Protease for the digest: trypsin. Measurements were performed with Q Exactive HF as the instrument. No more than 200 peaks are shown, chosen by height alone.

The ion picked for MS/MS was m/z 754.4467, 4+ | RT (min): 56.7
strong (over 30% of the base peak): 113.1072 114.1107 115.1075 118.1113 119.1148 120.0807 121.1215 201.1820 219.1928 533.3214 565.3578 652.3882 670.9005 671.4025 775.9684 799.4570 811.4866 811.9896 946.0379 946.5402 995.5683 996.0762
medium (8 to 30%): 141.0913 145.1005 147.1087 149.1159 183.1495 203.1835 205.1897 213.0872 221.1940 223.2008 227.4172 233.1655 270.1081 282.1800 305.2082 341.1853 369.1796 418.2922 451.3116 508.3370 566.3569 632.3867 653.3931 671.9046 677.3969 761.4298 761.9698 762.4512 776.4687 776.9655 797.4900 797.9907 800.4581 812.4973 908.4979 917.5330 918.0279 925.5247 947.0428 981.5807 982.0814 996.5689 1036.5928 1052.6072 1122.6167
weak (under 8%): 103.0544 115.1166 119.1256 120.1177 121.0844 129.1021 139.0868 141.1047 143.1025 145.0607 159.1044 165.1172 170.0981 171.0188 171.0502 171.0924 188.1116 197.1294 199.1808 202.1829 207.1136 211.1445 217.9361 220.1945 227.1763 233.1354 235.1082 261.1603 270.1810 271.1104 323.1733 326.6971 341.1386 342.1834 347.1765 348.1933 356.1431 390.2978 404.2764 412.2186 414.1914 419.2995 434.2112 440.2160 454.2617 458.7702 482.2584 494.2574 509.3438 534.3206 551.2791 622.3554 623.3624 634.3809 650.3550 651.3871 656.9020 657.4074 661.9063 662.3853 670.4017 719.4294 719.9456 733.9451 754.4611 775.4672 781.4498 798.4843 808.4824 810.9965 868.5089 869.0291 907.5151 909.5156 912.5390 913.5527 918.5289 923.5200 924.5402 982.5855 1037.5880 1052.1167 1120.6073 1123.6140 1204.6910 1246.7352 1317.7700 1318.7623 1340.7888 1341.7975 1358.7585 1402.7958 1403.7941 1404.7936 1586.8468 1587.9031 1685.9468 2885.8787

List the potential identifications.
[+304.2054]-LDVEFK[+304.2054]PLAPDGVLLFSGGK[+304.2054] - 0.99

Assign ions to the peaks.
670.9005 b(6)++ | 811.4866 b(9)++ | 652.3882 y(4) | 119.1148 reporter ion | 121.1215 reporter ion | 946.0379 b(12)++ | 113.1072 reporter ion | 565.3578 y(3) | 114.1107 reporter ion | 811.9896 b(9)++ M+1 | 946.5402 b(12)++ M+1 | 115.1075 reporter ion | 118.1113 reporter ion | 671.4025 b(6)++ M+1 | 775.9684 b(8)++ | 533.3214 b(2) | 799.4570 y(5) | 996.0762 b(13)++ M+1 | 995.5683 b(13)++ | 776.4687 b(8)++ M+1 | 418.2922 b(1) | 270.1081 internal PDG | 508.3370 y(2) | 305.2082 tag ion | 761.4298 b(4) | 812.4973 b(9)++ M+2 | 653.3931 y(4) M+1 | 917.5330 b(11)++ | 451.3116 y(1) | 918.0279 b(11)++ M+1 | 800.4581 y(5) M+1 | 947.0428 b(12)++ M+2 | 282.1800 internal PLA | 908.4979 b(5) | 671.9046 b(6)++ M+2 | 566.3569 y(3) M+1 | 632.3867 b(3) | 776.9655 b(8)++ M+2 | 183.1495 internal PL-CO | 213.0872 internal PD | 233.1655 internal LF-CO | 1340.7888 b(6) | 551.2791 internal PLAPDG | 912.5390 y(6) | 211.1445 internal PL | 662.3853 b(6)-NH3++ | 534.3206 b(2) M+1 | 207.1136 internal FS-CO | 918.5289 b(11)++ M+2 | 235.1082 internal FS | 1341.7975 b(6) M+1 | 1052.1167 b(14)++ | 494.2574 internal PLAPD | 781.4498 y(5)-H2O | 261.1603 internal LF | 634.3809 y(4)-H2O | 482.2584 internal PDGVL | 808.4824 internal VEFK[+304.2054] | 719.4294 b(7)++ | 145.0607 internal SG | 115.1166 reporter ion | 326.6971 y(4)++ | 390.2978 a(1) | 120.1177 reporter ion | 419.2995 b(1) M+1 | 509.3438 y(2) M+1 | 270.1810 internal GVL | 271.1104 internal PDG M+1

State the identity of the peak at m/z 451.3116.
The signal at m/z 451.3116 is annotated y(1): the last residue (K), charge 1+.